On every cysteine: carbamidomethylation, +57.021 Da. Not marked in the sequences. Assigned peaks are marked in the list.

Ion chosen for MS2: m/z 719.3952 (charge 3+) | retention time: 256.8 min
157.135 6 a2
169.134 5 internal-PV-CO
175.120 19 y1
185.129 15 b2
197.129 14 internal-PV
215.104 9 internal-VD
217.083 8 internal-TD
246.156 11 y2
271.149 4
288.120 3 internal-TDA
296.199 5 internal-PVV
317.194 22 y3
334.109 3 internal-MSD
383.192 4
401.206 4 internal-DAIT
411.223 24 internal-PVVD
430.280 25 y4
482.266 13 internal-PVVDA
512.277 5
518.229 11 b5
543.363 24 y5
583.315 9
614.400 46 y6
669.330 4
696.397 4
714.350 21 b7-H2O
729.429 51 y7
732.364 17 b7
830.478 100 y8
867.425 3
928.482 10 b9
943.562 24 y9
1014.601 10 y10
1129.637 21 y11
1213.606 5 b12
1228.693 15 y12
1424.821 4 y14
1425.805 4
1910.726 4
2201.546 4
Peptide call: LAMSDLTPVVDAITDALLAAR (99%)
Formula: C94H162N24O31S; Matched intensity: 93%; Bonds covered: 15 of 20; Source protein: 11-beta-hydroxysteroid dehydrogenase type 2 (HSD11B2, P80365); Protein positions: 313-333; Order taken from the database: L1-A2, M3-D5, L6-T7, P8-V9

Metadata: Source organism: Homo sapiens. The protease here was trypsin. Fragment ions were generated by HCD.